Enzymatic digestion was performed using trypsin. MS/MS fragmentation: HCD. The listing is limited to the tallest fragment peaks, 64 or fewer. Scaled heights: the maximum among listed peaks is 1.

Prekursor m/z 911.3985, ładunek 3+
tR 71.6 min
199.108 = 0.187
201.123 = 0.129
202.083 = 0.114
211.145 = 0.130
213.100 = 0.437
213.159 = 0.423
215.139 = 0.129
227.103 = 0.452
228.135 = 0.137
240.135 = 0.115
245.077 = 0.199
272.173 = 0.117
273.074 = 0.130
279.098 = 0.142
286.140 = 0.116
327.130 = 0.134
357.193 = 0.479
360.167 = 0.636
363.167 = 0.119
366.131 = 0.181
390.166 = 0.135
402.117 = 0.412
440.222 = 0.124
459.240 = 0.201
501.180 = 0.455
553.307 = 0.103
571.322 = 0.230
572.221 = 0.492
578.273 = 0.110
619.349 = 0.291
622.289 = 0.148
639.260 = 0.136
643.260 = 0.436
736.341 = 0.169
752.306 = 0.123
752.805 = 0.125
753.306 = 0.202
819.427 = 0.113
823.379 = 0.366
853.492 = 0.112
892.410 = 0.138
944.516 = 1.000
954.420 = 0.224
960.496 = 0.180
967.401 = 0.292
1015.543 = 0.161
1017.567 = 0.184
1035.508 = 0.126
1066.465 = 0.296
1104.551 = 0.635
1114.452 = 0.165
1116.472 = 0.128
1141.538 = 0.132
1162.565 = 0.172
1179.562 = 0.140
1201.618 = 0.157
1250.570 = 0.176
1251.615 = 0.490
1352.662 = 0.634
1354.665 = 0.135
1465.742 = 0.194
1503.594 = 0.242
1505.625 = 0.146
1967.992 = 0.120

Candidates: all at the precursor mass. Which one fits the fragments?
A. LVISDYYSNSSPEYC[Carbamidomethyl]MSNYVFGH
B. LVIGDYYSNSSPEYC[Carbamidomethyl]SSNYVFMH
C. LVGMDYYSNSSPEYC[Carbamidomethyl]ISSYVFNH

Candidate A.

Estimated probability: 0.99
Marked peaks: y2 (213.10); y3 (360.17); y4 (459.24); y5 (622.29); y6 (736.34); y7 (823.38); y8 (954.42); y9 (1114.45); y10++ (639.26); y12 (1503.59); y12++ (752.31); b2 (213.16); SDY internal (366.13); PEY internal (390.17); y12++ 13C (752.81); y12++ 13C2 (753.31)